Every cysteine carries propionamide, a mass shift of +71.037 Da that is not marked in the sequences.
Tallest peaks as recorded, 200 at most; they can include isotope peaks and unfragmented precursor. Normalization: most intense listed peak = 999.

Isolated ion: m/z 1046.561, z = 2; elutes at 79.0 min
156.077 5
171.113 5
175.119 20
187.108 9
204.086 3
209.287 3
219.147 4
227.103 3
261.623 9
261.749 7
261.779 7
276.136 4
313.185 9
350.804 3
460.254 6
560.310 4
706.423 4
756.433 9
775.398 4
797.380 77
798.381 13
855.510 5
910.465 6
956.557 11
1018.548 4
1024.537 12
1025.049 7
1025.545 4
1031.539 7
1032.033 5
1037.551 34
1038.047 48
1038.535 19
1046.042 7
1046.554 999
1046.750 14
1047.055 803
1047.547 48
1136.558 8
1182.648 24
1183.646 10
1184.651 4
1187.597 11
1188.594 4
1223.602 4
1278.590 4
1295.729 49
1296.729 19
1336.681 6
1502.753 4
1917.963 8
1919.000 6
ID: IAQFLSDIPETVPLSAVNR with a sodium ion in place of a proton (+21.982 Da); the site is not settled
Match probability: 40%
Competing matches: none of these 60%
Observed mass: 2091.107 Da
Interpreted peaks: 175.119: y1+ | 756.433: y7+ | 855.510: y8+ | 956.557: y9+ | 1182.648: y11+ | 1295.729: y12+ | 313.185: b3+ | 460.254: b4+ | 797.380: b7+ | 910.465: b8+ | 1136.558: b10+ | 1336.681: b12+ | 1502.753: y14-NH3+ | 1037.551: precursor-H2O++ | 1038.047: precursor-NH3++ | 1046.554: precursor++ | 171.113: internal AV | 227.103: internal PE | 276.136: internal QF | 798.381: b7+ M+1 | 1047.055: precursor++ M+1 | 1183.646: y11+ M+1 | 1184.651: y11+ M+2 | 1296.729: y12+ M+1

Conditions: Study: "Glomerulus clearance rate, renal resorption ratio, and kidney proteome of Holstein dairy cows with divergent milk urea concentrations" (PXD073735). Taxon: Bos taurus. Conditions of this sample: strain: German Holstein; material: kidney cortex and medulla; medium: total mixed ration, 15% crude protein. The proteins had been digested by trypsin. Instrument: Q Exactive HF.